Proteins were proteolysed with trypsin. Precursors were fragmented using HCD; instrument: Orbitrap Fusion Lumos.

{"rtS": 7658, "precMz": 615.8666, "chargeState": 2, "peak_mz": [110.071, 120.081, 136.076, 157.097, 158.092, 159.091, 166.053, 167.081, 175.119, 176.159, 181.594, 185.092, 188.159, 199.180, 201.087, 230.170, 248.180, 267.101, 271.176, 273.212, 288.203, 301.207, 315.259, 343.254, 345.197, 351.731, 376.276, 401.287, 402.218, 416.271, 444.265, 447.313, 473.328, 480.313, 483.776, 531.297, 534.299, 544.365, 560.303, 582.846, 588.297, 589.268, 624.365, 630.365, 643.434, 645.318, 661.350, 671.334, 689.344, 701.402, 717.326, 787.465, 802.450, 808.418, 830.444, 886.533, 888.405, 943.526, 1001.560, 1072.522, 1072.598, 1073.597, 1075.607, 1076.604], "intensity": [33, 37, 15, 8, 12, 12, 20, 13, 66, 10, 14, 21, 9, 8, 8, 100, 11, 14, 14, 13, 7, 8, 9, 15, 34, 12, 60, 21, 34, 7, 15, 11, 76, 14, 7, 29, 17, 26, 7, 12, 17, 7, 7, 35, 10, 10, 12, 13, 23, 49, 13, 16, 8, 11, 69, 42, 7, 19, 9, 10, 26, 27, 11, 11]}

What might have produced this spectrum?
(+229.16)-DVSVAELLR [99%]

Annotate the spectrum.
{"y1-NH3": 158.092, "y1": 175.119, "tag ion": 230.170, "y2-NH3": 271.176, "y2": 288.203, "b1": 345.197, "y3": 401.287, "a2": 416.271, "b2": 444.265, "b3": 531.297, "b4": 630.365, "b5": 701.402, "y7": 787.465, "a6": 802.450, "b6": 830.444, "y8": 886.533, "b7": 943.526}